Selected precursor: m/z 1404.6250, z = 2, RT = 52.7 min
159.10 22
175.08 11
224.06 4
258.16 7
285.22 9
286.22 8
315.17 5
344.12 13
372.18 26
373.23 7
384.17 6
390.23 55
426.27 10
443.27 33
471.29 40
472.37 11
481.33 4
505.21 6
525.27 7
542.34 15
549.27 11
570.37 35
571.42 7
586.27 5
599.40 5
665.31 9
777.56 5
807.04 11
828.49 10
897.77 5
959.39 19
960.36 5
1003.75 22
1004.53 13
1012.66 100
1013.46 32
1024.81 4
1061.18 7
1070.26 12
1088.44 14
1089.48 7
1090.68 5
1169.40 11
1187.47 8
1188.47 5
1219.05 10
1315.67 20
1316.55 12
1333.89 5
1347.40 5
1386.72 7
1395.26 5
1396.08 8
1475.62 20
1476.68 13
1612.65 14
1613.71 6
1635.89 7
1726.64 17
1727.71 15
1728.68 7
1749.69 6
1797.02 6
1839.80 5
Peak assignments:
175.08 y1 +R
390.23 y4 +GSA
505.21 y5 +D
665.31 y6 +C[+57.0215]
828.49 y7 +Y
959.39 y8 +M
1088.44 y9 +E
1187.47 y10 +V
1475.62 y13 +C[+57.0215]GA
1612.65 y14 +H
807.04 y14^2
1727.71 y15 +N[+0.9840]
1012.66 y18^2 +PSI
1219.05 y22^2
372.18 b4
471.29 b5 +V
570.37 b6 +V
315.17 y3-H2O
344.12 a4
443.27 a5
542.34 a6
1169.40 y21^2 or y10-H2O
1315.67 y12 or b13-H2O
159.10 imm(W)
472.37 b5 isotope
571.42 b6 isotope
960.36 y8 isotope
1089.48 y9 isotope
1188.47 y10 isotope
1613.71 y14 isotope
1728.68 y15 isotope
What it could be:
- GGAWVVVDPSIN[+0.9840]HC[+57.0215]GAVEMYC[+57.0215]DGSAR (prob. 60%)
- GGAWVVVDPSINHC[+57.0215]GAVEMYC[+57.0215]DGSAR at M+1 (prob. 10%)
- something else (prob. 30%)
The extra dalton could be deamidation or an isotope peak.

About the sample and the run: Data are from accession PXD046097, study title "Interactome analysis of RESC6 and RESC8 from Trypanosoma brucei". Taxon: Trypanosoma brucei. The protease here was trypsin. The fragmentation method was HCD, and the measurements were made on Orbitrap Fusion Lumos. The fragment scans are low resolution (about ±0.5 m/z).